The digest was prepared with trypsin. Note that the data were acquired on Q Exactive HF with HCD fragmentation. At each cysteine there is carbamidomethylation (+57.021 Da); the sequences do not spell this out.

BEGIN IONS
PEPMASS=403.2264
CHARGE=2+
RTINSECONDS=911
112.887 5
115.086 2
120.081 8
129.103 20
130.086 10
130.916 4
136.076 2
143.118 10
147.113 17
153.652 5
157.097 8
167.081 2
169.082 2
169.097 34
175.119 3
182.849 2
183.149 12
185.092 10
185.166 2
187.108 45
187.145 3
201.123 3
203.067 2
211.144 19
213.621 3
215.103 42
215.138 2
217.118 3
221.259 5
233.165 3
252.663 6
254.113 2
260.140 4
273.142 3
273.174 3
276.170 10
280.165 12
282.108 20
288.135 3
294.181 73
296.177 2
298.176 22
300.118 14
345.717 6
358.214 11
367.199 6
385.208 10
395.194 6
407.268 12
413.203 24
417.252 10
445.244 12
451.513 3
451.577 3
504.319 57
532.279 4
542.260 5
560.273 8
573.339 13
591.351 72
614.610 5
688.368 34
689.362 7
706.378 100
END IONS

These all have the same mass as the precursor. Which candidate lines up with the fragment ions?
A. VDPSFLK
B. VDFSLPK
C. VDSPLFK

C, which is VDSPLFK.

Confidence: confident, 99%
Matched peaks: 147.113 (y1 +K), 294.181 (y2 +F), 407.268 (y3 +L), 504.319 (y4 +P), 252.663 (y4^2), 591.351 (y5 +S), 296.177 (y5^2), 706.378 (y6 +D), 215.103 (b2 +VD), 129.103 (y1-H2O), 130.086 (y1-NH3), 276.170 (y2-H2O), 573.339 (y5-H2O), 688.368 (y6-H2O), 187.108 (a2), 157.097 (internal SP-CO), 167.081 (internal SP-H2O), 183.149 (internal PL-CO), 185.092 (internal SP), 203.067 (internal DS), 211.144 (internal PL), 280.165 (internal SPL-H2O), 282.108 (internal DSP-H2O), 298.176 (internal SPL), 300.118 (internal DSP), 358.214 (internal PLF), 413.203 (internal DSPL), 445.244 (internal SPLF), 120.081 (immonium F)